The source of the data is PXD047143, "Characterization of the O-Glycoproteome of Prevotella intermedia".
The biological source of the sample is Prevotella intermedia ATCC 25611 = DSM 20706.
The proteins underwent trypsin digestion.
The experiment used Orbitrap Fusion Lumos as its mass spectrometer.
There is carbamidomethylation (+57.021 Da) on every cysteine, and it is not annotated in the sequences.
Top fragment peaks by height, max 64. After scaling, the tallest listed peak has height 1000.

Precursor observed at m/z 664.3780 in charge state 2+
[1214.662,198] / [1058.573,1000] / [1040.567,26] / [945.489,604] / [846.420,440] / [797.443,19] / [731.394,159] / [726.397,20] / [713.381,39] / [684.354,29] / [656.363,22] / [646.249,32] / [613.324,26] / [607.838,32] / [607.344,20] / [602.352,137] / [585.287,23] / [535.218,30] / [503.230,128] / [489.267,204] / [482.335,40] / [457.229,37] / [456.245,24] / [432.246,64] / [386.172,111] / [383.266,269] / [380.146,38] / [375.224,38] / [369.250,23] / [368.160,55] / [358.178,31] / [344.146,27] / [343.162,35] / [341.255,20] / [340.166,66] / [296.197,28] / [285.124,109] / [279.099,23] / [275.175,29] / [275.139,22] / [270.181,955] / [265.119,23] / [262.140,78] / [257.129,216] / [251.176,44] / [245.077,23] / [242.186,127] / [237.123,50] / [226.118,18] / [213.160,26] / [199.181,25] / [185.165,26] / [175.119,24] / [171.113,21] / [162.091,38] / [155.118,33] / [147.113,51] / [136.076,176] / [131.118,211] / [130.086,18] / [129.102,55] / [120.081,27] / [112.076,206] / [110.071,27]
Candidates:
  IK(+27.99)LVDELGGLDK (probable, 90%)
Modified residues: formylation on K2
Elemental formula: C59H102N14O20
Calculated mass: 1326.7395 Da
Explained intensity: 70%
Residues whose order the peaks leave open: none
Assigned peaks: 147.113: y1, 262.140: y2, 375.224: y3, 432.246: y4, 489.267: y5, 602.352: y6, 731.394: y7, 846.420: y8, 945.489: y9, 1058.573: y10, 1214.662: y11, 607.838: y11 2+, 270.181: b2, 383.266: b3, 482.335: b4, 726.397: b6, 129.102: y1-H2O, 130.086: y1-NH3, 713.381: y7-H2O, 1040.567: y10-H2O, 242.186: a2, 171.113: internal LG, 185.165: internal LV-CO, 213.160: internal LV, 245.077: internal DE, 343.162: internal GGLD, 344.146: internal VDE, 369.250: internal K(+27.99)LV, 457.229: internal LVDE